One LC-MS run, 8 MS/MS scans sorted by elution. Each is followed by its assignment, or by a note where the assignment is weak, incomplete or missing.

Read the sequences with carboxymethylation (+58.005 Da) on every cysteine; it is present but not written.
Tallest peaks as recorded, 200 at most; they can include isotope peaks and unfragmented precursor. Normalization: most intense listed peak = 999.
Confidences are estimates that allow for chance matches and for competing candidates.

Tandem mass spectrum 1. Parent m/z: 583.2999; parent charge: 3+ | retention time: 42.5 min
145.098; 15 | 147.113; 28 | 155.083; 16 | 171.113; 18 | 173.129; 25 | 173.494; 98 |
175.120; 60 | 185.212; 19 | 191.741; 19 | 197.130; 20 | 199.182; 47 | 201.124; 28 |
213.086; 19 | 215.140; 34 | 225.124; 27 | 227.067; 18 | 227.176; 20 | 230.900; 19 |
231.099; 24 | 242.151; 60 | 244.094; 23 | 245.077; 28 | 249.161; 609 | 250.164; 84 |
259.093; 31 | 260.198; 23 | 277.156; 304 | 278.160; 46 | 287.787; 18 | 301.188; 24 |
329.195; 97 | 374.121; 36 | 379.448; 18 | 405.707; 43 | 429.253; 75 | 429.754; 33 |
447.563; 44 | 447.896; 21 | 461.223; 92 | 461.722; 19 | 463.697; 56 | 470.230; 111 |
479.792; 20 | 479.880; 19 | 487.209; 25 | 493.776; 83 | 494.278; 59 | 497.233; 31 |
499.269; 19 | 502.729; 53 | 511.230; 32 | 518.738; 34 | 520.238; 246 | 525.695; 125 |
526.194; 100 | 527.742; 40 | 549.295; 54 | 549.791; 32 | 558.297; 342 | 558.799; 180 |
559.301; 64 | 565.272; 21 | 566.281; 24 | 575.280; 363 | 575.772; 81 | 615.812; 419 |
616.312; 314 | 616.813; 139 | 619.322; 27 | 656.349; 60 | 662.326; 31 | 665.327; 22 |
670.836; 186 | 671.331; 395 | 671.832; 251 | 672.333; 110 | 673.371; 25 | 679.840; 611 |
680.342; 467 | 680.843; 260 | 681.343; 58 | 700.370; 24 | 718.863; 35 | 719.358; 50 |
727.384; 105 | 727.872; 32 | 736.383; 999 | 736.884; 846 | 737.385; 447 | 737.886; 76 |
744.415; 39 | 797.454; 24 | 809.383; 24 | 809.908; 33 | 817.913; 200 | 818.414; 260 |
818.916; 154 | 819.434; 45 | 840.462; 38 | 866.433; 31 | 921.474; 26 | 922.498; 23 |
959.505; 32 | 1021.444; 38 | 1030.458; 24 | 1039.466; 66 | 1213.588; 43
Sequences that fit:
  LYIQDEELASTRPGR [90%]
Ion assignments: 736.383 y13^2, 736.884 y13^2+i, 679.840 y12^2, 249.161 a2, 680.342 y12^2+i, 737.385 y13^2+2i, 615.812 y11^2, 671.331 y12-NH3^2, 558.297 y10^2, 616.312 y11^2+i, 277.156 b2, 680.843 y12^2+2i, 818.414 y14^2+i, 671.832 y12-NH3^2+i, 817.913 y14^2, 670.836 y12-H2O^2, 558.799 y10^2+i, 818.916 y14^2+2i, 616.813 y11^2+2i, 672.333 y12-NH3^2+2i, 727.384 y7-NH3, 329.195 y3, 250.164 a2+i, 493.776 y9^2, 737.886 y13^2+3i, 429.253 y8^2, 559.301 y10^2+2i, 656.349 y6-NH3, 242.151 int(IQ), 175.120 y1, 494.278 y9^2+i, 681.343 y12^2+3i, 549.295 y10-H2O^2, 278.160 b2+i, 1213.588 y11-NH3, 744.415 y7, 374.121 int(DEE), 429.754 y8^2+i, 727.872 y13-NH3^2, 259.093 int(EE), 245.077 int(DE), 487.209 int(DEEL), 673.371 y6, 231.099 int(EE-CO), 244.094 int(QD), 227.067 int(DE-H2O), 155.083 int(PG)

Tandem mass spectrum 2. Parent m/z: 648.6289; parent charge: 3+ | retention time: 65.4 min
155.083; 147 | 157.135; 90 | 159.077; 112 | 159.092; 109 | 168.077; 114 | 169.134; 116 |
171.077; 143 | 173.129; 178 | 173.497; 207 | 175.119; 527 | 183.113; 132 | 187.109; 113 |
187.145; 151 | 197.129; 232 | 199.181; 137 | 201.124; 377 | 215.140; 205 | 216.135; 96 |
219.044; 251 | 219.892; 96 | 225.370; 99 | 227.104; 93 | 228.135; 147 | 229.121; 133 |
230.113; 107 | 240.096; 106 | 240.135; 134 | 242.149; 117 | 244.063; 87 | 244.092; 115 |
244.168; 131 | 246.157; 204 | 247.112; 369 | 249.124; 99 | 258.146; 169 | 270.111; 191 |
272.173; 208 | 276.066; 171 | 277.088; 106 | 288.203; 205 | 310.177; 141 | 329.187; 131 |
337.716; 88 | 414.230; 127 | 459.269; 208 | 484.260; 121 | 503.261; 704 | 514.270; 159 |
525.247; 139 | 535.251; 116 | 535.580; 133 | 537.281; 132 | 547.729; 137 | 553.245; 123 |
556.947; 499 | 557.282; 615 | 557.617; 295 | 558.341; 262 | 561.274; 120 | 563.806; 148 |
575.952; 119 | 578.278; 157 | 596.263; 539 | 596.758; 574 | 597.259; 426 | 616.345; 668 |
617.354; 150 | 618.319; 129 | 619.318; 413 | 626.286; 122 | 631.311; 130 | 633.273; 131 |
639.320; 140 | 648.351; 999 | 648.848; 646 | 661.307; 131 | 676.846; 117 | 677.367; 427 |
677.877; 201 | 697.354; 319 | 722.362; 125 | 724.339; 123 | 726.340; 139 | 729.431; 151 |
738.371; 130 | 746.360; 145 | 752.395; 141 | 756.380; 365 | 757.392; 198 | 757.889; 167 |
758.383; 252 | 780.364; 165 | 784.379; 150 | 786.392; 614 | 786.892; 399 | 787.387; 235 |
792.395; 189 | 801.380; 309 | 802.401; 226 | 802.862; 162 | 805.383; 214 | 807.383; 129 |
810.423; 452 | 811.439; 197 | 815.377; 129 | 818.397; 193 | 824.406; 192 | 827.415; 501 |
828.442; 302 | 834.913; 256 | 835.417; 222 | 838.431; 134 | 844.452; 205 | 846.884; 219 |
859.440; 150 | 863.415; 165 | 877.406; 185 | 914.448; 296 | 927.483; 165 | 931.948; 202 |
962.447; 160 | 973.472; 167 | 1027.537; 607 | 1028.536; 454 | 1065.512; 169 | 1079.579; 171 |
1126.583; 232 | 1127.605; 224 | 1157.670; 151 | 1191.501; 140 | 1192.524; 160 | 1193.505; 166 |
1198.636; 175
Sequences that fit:
  CGGPGCGGLVTVAHSAWQK [99%]
Ion assignments: 557.282 y16^3+i, 786.392 y15^2, 1027.537 y9, 827.415 y7, 556.947 y16^3, 1028.536 y9+i, 677.367 y13^2, 619.318 y5, 786.892 y15^2+i, 756.380 y6, 557.617 y16^3+2i, 834.913 y16^2, 219.044 b2, 787.387 y15^2+2i, 1126.583 y10, 835.417 y16^2+i, 276.066 b3, 258.146 y2-NH3, 863.415 y17^2, 514.270 y9^2, 563.806 y10^2, 228.135 int(GGL), 738.371 y6-H2O, 575.952 y17^3, 159.092 Imm-W

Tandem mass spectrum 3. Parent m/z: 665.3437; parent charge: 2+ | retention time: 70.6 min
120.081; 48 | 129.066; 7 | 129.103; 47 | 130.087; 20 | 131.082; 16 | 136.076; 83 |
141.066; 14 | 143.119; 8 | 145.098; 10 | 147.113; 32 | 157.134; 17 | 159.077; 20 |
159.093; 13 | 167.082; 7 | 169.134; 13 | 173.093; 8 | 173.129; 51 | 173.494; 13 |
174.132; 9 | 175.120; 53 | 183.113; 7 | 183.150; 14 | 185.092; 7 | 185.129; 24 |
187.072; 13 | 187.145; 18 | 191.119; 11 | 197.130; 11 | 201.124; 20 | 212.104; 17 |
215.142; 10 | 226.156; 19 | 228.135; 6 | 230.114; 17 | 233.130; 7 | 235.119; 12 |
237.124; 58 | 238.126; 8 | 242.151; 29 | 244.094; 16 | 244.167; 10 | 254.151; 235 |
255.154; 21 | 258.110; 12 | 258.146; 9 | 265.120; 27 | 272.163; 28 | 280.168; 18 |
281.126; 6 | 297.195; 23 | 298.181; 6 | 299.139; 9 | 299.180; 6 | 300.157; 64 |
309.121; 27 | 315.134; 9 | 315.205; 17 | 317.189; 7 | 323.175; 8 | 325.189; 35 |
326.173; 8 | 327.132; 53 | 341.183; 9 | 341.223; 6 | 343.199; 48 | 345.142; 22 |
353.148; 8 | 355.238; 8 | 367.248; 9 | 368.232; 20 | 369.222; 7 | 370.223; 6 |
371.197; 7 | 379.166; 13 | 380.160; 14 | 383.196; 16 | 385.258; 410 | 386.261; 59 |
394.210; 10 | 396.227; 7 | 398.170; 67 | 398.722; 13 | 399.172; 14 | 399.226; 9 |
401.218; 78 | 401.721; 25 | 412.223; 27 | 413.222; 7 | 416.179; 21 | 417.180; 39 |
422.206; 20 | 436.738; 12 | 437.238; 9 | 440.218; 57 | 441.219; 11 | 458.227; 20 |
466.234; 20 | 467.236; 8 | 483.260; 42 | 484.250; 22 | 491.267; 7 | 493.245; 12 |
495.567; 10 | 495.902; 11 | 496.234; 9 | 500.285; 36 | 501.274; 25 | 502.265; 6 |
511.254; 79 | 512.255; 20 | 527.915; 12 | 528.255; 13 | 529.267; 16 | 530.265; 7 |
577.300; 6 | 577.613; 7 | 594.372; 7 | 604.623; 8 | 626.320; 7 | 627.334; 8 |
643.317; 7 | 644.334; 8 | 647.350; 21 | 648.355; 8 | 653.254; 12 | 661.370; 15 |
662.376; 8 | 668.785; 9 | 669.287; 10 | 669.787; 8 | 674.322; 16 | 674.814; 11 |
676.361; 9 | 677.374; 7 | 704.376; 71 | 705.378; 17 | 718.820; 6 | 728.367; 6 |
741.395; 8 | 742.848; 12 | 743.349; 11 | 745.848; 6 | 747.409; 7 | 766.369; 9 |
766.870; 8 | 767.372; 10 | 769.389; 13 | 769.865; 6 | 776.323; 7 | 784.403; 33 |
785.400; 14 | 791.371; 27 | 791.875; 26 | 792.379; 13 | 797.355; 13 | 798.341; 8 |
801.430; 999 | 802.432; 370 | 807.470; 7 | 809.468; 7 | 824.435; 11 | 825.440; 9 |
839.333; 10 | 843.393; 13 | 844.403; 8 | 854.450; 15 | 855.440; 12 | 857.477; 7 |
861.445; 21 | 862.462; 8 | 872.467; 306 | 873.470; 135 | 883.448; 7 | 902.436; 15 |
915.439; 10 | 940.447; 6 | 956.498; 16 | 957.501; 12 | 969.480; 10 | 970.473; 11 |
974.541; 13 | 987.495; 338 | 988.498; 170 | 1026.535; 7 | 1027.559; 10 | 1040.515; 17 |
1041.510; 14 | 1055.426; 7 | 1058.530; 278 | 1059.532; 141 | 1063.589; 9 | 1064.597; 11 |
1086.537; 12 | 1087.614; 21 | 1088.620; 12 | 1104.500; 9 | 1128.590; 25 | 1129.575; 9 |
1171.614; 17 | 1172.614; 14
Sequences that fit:
  GTIADAPGFDPLR [99%]
Ion assignments: 801.430 y7, 385.258 y3, 802.432 y7+i, 987.495 y9, 872.467 y8, 1058.530 y10, 254.151 b3-H2O, 988.498 y9+i, 1059.532 y10+i, 873.470 y8+i, 511.254 b6-H2O, 401.218 y7^2, 704.376 y6, 300.157 int(IAD), 386.261 y3+i, 440.218 b5-H2O, 175.120 y1, 120.081 Imm-F, 343.199 b4, 483.260 y4-NH3, 417.180 int(PGFD), 500.285 y4, 325.189 b4-H2O, 784.403 y7-NH3, 272.163 b3, 401.721 y7^2+i, 185.129 int(IA), 255.154 b3-H2O+i, 647.350 y5, 159.077 b2, 458.227 b5, 512.255 b6-H2O+i, 368.232 y3-NH3, 187.145 int(TI-CO), 1171.614 y11, 1040.515 y10-H2O, 315.205 a4, 705.378 y6+i, 157.134 int(IA-CO), 131.082 a2, 529.267 b6, 854.450 y8-H2O, 141.066 b2-H2O, 785.400 y7-NH3+i, 1172.614 y11+i, 1041.510 y10-H2O+i, 187.072 int(AD), 436.738 y8^2, 258.110 int(ADA), 855.440 y8-NH3, 970.473 y9-NH3, 197.130 int(TI-H2O), 441.219 b5-H2O+i, 215.142 int(TI), 244.167 a3, 969.480 y9-H2O, 367.248 y3-H2O, 437.238 y8^2+i, 648.355 y5+i, 326.173 int(DPL), 626.320 b7, 371.197 int(IADA)

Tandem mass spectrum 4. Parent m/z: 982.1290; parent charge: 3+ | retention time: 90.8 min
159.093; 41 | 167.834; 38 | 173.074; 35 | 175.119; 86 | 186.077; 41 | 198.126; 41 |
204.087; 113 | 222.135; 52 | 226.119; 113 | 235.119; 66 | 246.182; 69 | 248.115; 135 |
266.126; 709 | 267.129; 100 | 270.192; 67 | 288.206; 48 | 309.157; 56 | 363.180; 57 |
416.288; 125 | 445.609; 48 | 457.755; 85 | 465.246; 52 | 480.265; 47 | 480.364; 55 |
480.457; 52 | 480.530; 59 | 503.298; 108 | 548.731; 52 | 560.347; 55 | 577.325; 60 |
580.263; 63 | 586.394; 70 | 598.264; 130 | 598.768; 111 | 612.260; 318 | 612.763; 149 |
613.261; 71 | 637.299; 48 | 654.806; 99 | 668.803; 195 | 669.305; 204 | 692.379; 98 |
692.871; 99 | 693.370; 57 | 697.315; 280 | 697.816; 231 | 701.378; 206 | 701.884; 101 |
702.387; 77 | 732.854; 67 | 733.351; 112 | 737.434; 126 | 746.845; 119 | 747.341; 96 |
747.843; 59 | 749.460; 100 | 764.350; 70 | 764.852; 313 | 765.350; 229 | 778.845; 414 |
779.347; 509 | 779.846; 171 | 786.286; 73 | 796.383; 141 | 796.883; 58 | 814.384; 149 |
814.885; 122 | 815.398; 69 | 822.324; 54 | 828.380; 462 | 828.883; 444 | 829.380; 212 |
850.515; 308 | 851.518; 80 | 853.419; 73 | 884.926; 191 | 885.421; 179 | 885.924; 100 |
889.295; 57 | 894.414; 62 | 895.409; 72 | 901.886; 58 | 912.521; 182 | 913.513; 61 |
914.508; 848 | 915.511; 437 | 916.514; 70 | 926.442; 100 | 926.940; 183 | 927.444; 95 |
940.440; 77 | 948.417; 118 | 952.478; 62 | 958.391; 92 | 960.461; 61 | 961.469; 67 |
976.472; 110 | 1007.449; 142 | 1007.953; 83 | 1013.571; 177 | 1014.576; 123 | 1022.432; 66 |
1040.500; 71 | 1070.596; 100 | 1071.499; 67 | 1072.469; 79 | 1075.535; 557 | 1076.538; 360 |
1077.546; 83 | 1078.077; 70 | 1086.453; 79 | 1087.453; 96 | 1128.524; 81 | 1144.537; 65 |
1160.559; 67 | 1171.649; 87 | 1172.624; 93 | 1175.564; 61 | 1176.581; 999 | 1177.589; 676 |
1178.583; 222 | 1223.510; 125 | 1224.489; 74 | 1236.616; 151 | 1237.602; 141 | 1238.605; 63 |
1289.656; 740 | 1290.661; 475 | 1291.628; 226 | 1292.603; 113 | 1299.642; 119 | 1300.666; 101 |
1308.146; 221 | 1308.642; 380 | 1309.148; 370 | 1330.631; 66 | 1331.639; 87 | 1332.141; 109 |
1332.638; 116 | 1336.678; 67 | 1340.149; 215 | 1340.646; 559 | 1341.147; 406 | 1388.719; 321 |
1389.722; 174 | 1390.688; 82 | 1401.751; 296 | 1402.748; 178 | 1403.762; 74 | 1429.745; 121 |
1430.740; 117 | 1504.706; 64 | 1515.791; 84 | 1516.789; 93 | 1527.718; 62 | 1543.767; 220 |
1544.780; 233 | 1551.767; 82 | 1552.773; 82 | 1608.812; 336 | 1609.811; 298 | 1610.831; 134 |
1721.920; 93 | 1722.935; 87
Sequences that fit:
  AGHPFM[Oxidation]WNEHLGYVLTCPSNLGTGLR [99%]
Ion assignments: 1176.581 y11, 914.508 y9, 1289.656 y12, 266.126 b3, 1177.589 y11+i, 1340.646 y23^2+i, 1075.535 y10, 779.347 b13^2+i, 1290.661 y12+i, 828.380 b14^2, 828.883 b14^2+i, 915.511 y9+i, 778.845 b13^2, 1341.147 y23^2+2i, 1308.642 y23-CH4SO^2+i, 1309.148 y23-CH4SO^2+2i, 1076.538 y10+i, 1608.812 y15, 1388.719 y13, 612.260 b10^2, 1609.811 y15+i, 697.315 b12^2, 697.816 b12^2+i, 1291.628 y22^2, 1178.583 y11+2i, 1308.146 y23-CH4SO^2, 1340.149 y23^2, 829.380 b14^2+2i, 669.305 b11^2+i, 668.803 b11^2, 884.926 b15^2, 926.940 b16-NH3^2, 885.421 b15^2+i, 1389.722 y13+i, 779.846 b13^2+2i, 612.763 b10^2+i, 1007.449 b17-NH3^2, 248.115 b3-H2O, 1223.510 b10, 1332.638 y23-NH3^2+2i, 976.472 precursor-NH3^3, 1332.141 y23-NH3^2+i, 503.298 y5, 267.129 b3+i, 885.924 b15^2+2i, 926.442 b16-H2O^2, 1087.453 b9+i, 927.444 b16-NH3^2+i, 1721.920 y16, 1331.639 y23-NH3^2, 1722.935 y16+i, 175.119 y1, 457.755 y9^2, 1007.953 b17-NH3^2+i, 1077.546 y10+2i, 1552.773 y14+i, 1551.767 y14, 1086.453 b9, 613.261 b10^2+2i, 916.514 y9+2i, 270.192 y2-H2O, 235.119 int(HP), 363.180 b4, 288.206 y2, 159.093 Imm-W

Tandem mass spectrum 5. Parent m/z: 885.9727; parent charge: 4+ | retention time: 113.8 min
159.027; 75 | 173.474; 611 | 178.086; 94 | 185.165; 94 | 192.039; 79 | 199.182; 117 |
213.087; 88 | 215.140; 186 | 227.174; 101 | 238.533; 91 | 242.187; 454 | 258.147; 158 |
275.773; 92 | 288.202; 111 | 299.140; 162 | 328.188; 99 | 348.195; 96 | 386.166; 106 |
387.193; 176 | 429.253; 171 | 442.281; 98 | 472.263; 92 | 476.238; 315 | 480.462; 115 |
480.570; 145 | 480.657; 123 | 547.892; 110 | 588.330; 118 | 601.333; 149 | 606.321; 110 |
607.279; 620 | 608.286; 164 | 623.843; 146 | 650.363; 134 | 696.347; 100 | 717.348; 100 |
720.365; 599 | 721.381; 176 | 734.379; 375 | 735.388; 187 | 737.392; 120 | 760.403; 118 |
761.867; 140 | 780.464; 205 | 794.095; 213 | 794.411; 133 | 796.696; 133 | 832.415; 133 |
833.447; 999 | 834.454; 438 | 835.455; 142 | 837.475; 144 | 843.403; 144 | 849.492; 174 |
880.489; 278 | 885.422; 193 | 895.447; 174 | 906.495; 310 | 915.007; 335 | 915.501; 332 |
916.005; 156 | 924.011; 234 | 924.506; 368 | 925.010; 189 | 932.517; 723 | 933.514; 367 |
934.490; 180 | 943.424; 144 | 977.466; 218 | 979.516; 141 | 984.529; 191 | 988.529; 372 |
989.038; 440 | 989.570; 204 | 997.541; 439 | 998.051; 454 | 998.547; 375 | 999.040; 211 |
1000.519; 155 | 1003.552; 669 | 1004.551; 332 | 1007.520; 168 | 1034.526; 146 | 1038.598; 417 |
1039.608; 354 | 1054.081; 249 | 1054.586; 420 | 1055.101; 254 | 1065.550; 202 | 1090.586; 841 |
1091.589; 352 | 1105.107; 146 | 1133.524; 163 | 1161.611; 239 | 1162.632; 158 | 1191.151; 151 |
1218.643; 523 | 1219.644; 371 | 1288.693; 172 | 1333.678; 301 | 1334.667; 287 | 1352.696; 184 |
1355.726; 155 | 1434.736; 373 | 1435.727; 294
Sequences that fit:
  LKPAFIKPYGTVTAANSSFLTDGASAVLIMAEEK [90%]
Ion assignments: 833.447 y7, 1090.586 y10, 932.517 y8, 1003.552 y9, 607.279 y5, 720.365 y6, 1218.643 y12, 242.187 b2, 998.051 b19^2+i, 989.038 b19-H2O^2+i, 997.541 b19^2, 834.454 y7+i, 1054.586 b20^2+i, 998.547 b19^2+2i, 1434.736 y14, 988.529 b19-H2O^2, 1219.644 y12+i, 924.506 b18^2+i, 933.514 y8+i, 1091.589 y10+i, 915.007 b18-H2O^2, 915.501 b18-H2O^2+i, 1004.551 y9+i, 476.238 y4, 1333.678 y13, 880.489 b17^2, 1054.081 b20^2, 1161.611 y11, 924.011 b18^2, 794.095 b23^3, 999.040 b19^2+3i, 925.010 b18^2+2i, 215.140 int(LT), 387.193 y3-H2O, 429.253 int(PAFI), 608.286 y5+i, 258.147 y2-H2O, 916.005 b18-H2O^2+2i, 835.455 y7+2i, 199.182 int(LI-CO), 227.174 int(LI), 348.195 int(SFL)

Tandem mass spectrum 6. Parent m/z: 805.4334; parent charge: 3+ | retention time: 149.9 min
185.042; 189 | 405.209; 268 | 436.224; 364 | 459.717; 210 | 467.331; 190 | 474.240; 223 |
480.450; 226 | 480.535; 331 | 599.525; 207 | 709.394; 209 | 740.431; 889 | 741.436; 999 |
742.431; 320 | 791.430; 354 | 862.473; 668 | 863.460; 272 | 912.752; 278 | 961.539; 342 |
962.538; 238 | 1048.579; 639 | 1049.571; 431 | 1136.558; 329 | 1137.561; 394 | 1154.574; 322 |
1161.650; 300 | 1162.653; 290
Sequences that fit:
  LGLAAEGSPAGETVISVAELISAMK [90%]
Ion assignments: 862.473 y8, 1048.579 y10, 1137.561 b13-H2O+i, 436.224 y4, 791.430 y7, 961.539 y9, 1136.558 b13-H2O, 1154.574 b13, 1161.650 y11, 1162.653 y11+i, 962.538 y9+i

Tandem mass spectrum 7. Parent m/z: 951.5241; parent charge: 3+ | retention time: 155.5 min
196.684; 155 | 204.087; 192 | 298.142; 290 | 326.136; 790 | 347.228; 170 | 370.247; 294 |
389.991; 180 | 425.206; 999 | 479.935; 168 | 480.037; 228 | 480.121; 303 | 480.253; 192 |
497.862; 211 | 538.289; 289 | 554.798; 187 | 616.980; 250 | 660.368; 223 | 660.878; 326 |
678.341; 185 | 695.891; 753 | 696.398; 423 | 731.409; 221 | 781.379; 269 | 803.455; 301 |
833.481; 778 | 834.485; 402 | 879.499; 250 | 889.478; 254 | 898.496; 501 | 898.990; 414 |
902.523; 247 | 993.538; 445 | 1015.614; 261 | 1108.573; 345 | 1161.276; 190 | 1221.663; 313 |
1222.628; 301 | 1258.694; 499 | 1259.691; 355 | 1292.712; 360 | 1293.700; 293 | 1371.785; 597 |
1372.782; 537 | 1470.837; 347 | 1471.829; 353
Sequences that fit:
  ALGGVGPVDLLVNNAAVALM[Oxidation]QPFLEVTK [60%]
  something unlisted [40%]
Ion assignments: 833.481 y7, 834.485 y7+i, 1292.712 y11, 1108.573 y9, 1221.663 y10, 879.499 b10, 554.798 y9^2, 347.228 y3

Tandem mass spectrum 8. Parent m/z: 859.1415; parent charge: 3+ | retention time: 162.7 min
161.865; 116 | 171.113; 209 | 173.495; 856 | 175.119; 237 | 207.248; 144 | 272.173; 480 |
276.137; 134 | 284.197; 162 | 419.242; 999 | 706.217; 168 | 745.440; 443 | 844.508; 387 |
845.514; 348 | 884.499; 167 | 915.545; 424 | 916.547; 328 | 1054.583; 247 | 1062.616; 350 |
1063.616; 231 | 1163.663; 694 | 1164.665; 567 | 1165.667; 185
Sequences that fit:
  AVLTSDSPALVGSTITFAVNLVFPR [90%]
Ion assignments: 419.242 y3, 1163.663 y10, 1164.665 y10+i, 272.173 y2, 745.440 y6, 915.545 y8, 844.508 y7, 1062.616 y9, 845.514 y7+i, 916.547 y8+i, 1054.583 b11, 175.119 y1, 1063.616 y9+i, 171.113 b2, 1165.667 y10+2i, 284.197 b3

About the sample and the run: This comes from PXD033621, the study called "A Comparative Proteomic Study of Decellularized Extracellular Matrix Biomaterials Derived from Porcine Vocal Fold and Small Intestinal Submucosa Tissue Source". Biological source: Sus scrofa. Recorded for this sample: material: vocal fold; treatment: decellularized. Peptides were produced with trypsin as the protease. Source instrument: Orbitrap Fusion.